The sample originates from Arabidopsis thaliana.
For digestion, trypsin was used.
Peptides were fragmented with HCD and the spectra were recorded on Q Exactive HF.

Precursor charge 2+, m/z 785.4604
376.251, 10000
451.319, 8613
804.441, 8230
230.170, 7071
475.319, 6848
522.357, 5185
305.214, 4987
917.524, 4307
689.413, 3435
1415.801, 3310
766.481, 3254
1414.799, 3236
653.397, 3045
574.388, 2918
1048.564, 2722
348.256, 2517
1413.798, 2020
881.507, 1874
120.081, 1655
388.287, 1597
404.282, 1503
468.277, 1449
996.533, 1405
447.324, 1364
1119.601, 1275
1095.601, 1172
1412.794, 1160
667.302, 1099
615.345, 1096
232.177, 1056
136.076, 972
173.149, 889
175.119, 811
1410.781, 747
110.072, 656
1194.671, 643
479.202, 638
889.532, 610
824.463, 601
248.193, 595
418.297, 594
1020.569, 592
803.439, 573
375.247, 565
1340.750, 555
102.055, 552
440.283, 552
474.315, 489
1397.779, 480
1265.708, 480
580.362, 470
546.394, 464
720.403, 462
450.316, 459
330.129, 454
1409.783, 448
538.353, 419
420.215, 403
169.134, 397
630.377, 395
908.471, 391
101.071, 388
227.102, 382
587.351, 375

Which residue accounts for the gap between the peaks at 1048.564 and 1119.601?
For a gap of 71.037, the match is alanine (A), with residue mass 71.037.

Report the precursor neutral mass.
By the relation M = (m/z − 1.00728) × 2, M is 1568.906 Da.

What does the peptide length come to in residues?
9 residues long.

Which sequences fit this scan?
(tmtpro)-AVVDDLMAK(tmtpro) [0.99]

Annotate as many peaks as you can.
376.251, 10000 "b1"
451.319, 8613 "y1"
804.441, 8230 "b5"
230.170, 7071 "unassigned"
475.319, 6848 "b2"
522.357, 5185 "y2"
305.214, 4987 "whole tag"
917.524, 4307 "b6"
689.413, 3435 "b4"
1415.801, 3310 "unassigned"
766.481, 3254 "y4"
1414.799, 3236 "unassigned"
653.397, 3045 "y3"
574.388, 2918 "b3"
1048.564, 2722 "b7"
348.256, 2517 "a1"
1413.798, 2020 "unassigned"
881.507, 1874 "y5"
120.081, 1655 "unassigned"
388.287, 1597 "unassigned"
404.282, 1503 "unassigned"
468.277, 1449 "unassigned"
996.533, 1405 "y6"
447.324, 1364 "a2"
1119.601, 1275 "b8"
1095.601, 1172 "y7"
1412.794, 1160 "unassigned"
667.302, 1099 "unassigned"
615.345, 1096 "unassigned"
232.177, 1056 "unassigned"
136.076, 972 "unassigned"
173.149, 889 "unassigned"
175.119, 811 "unassigned"
1410.781, 747 "unassigned"
110.072, 656 "unassigned"
1194.671, 643 "y8"
479.202, 638 "unassigned"
889.532, 610 "a6"
824.463, 601 "unassigned"
248.193, 595 "unassigned"
418.297, 594 "unassigned"
1020.569, 592 "a7"
803.439, 573 "unassigned"
375.247, 565 "unassigned"
1340.750, 555 "unassigned"
102.055, 552 "unassigned"
440.283, 552 "unassigned"
474.315, 489 "unassigned"
1397.779, 480 "unassigned"
1265.708, 480 "unassigned"
580.362, 470 "unassigned"
546.394, 464 "a3"
720.403, 462 "unassigned"
450.316, 459 "unassigned"
330.129, 454 "internal VDD"
1409.783, 448 "unassigned"
538.353, 419 "unassigned"
420.215, 403 "unassigned"
169.134, 397 "unassigned"
630.377, 395 "unassigned"
908.471, 391 "unassigned"
101.071, 388 "unassigned"
227.102, 382 "unassigned"
587.351, 375 "unassigned"